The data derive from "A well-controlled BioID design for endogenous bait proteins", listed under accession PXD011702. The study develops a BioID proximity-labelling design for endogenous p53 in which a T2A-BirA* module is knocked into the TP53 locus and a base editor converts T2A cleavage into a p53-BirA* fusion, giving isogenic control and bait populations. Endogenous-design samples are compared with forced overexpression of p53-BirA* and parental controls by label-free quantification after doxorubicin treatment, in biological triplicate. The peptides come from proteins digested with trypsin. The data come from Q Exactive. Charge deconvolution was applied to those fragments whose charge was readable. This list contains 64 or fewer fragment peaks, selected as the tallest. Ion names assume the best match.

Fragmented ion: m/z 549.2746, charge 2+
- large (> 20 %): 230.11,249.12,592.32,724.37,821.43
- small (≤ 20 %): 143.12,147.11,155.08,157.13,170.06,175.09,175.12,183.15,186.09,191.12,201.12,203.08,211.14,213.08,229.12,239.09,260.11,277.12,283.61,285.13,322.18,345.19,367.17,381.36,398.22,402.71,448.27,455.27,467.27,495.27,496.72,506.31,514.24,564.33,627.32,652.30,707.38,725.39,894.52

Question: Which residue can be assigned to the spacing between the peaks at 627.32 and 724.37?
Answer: Gap 97.05: proline (P), residue mass 97.05.

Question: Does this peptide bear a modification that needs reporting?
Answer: None.

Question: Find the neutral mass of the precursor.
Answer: Subtract 1.00728 from the m/z and multiply the result by 2: 1096.535 Da.

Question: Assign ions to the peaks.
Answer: 230.11: y2, 367.17: y3, 514.24: y4, 627.32: y5, 724.37: y6, 821.43: y7, 277.12: b2, 213.08: y2-NH3, 402.71: y7-NH3^2, 249.12: a2, 183.15: int. PL-CO, 211.14: int. PL, 285.13: int. FH, 398.22: int. LFH, 455.27: int. PPLF, 495.27: int. PLFH, 592.32: int. PPLFH

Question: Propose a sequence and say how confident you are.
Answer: {"FEPPLFHPN": "confident, 99%"}